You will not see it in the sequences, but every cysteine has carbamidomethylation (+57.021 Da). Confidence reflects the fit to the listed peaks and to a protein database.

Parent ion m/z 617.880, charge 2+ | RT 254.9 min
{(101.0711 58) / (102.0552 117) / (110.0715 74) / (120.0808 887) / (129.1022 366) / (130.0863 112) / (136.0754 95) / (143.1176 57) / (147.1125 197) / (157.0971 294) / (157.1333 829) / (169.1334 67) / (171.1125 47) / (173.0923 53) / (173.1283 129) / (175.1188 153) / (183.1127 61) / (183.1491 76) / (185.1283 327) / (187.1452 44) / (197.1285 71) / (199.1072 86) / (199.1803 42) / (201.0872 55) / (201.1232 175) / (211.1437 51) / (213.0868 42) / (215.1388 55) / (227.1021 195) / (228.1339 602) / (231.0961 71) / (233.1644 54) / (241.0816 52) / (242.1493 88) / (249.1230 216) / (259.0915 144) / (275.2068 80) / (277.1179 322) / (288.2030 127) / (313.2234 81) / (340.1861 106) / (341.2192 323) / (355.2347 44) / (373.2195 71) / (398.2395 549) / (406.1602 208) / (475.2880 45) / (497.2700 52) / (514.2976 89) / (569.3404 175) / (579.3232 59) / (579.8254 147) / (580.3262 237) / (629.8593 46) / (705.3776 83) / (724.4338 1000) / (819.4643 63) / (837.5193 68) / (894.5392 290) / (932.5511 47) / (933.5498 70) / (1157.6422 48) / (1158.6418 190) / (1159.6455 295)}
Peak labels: 175.1188 = y1 +R, 288.2030 = y2 +L, 514.2976 = y4 +PE, 724.4338 = y6 +PL, 837.5193 = y7 +I, 894.5392 = y8 +G, 157.0971 = b1 +[Carbamyl]-L, 228.1339 = b2 +A, 341.2192 = b3 +L, 398.2395 = b4 +G, 497.2700 = y4-NH3, 129.1022 = a1, 313.2234 = a3, 242.1493 = int(ALG), 340.1861 = int(LPE), 355.2347 = int(ALGI), 102.0552 = immonium E
First choice: [Carbamyl]-LALGIPLPELR
Conf.: 0.99
Mods: carbamylation on the N-terminus; Chemical formula: C57H99N15O15; Theoretical neutral mass: 1233.7445 Da; Protein's organism: Homo sapiens; Observed mass: 1233.745 Da

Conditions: The sample was taken from Homo sapiens. Conditions of this sample: material: cell line; strain: TYKNUCP. The digest was prepared with trypsin. The fragments were produced by HCD.